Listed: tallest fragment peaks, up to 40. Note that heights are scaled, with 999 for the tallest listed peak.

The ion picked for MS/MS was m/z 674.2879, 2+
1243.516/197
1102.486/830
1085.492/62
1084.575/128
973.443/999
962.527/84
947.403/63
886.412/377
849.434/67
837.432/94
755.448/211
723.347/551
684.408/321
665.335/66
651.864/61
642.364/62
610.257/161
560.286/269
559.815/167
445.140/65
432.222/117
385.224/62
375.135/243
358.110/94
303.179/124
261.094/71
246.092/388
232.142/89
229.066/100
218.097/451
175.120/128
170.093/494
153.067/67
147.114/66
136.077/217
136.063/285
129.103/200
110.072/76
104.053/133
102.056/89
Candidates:
1) NMESYYQEAGR (confidence 99%)
Mods: none | Elemental formula: C56H82N16O21S | Theoretical neutral mass: 1346.5561 Da | Source protein: DNA helicase RecQ (DEACI_1288, A0A8S0Y2C7) | Residues: 310-320 | Protein's organism: Acididesulfobacillus acetoxydans | Order not fixed by the main ion series: N1-M2
Peak identities: 175.12 is y(1) +R | 232.14 is y(2) +G | 303.18 is y(3) +A | 432.22 is y(4) +E | 560.29 is y(5) +Q | 723.35 is y(6) +Y | 886.41 is y(7) +Y | 973.44 is y(8) +S | 1102.49 is y(9) +E | 246.09 is b(2) +NM | 375.14 is b(3) +E | 229.07 is b(2)-NH3 | 358.11 is b(3)-NH3 | 445.14 is b(4)-NH3 | 218.10 is a(2) | 261.09 is int. ME | 102.06 is E immonium | 104.05 is M immonium | 136.08 is Y immonium

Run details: The material is from Acididesulfobacillus acetoxydans. The sample: strain: DSM 29876; material: cells; medium: anoxic basal medium with glycerol and yeast extract; time: mid-exponential phase; treatment: nitrate as electron acceptor (20 mM nitrate). Protein cleavage by trypsin. The instrument in this experiment was Orbitrap Exploris 480; ions were fragmented by HCD.